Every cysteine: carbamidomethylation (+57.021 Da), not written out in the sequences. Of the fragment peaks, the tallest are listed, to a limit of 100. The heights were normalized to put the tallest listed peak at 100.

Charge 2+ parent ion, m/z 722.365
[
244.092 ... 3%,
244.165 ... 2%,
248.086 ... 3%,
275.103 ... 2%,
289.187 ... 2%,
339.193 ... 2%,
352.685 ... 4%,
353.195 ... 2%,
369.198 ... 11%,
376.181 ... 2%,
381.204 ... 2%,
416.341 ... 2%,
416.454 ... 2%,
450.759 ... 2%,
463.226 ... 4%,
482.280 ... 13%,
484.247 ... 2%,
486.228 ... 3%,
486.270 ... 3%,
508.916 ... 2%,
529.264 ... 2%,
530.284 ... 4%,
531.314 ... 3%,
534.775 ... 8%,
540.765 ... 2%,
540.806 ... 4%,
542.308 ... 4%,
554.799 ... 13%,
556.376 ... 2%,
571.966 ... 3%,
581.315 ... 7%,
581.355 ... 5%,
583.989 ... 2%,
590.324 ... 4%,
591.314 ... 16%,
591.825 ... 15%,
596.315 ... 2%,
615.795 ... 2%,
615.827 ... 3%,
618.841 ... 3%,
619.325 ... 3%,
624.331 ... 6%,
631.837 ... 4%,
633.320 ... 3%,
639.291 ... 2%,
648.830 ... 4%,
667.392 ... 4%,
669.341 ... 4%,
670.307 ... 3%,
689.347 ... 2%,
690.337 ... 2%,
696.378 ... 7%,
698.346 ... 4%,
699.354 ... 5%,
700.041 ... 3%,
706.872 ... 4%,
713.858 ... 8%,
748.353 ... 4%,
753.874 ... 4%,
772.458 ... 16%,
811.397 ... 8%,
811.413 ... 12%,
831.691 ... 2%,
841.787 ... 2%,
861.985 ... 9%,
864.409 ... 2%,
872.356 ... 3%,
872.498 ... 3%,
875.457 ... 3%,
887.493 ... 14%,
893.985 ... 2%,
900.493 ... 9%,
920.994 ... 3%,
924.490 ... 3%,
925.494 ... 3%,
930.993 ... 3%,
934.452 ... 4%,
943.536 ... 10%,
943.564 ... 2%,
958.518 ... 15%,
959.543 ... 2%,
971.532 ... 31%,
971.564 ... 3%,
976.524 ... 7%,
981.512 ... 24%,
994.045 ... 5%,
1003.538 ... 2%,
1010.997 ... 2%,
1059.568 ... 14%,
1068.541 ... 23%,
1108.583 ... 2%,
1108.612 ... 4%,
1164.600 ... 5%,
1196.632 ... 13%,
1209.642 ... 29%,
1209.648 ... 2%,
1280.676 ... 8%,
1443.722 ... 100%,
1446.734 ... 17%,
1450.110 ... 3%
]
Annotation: y3 +HGR 369.198 | y4 +I 482.280 | y5 +V 581.355 | y6 +D 696.378 | y7 +D 811.413 | y8 +L 924.490 | y9 +G 981.512 | y10 +S 1068.541 | y10++ 534.775 | y11++ +I 591.314 | y12++ +D 648.830 | b3 +FDI 376.181 | b4 +S 463.226 | b6 +GL 633.320 | b7 +D 748.353 | y11-NH3 1164.600 | p-NH3++ 713.858 | p 1443.722
What it could be: {"FDISGLDDVIHGR": "near certain, 99%"}
Elemental formula: C63H98N18O21
Calculated monoisotopic mass: 1442.7154 Da
Explained intensity: 37%
Bonds covered: 10 of 12
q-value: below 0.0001
Observed mass: 1442.715 Da
Likely also present: APIRDLFSAHTADQLIEAAK, 3+, precursor 723.05. Ions: y3 289.187 | y5 531.314 | y7 772.458 | b8 900.493 | y9 958.518 | b9 971.532 | y10 1059.568 | b10 1108.583 | y11 1196.632 | b11 1209.642 | b12 1280.676

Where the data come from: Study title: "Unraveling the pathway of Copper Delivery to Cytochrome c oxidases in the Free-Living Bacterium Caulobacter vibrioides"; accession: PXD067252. In terms of species, the sample is from Caulobacter vibrioides NA1000. Sample details: strain: NA1000; material: whole cells. Proteolysis: trypsin. The instrument was timsTOF Pro.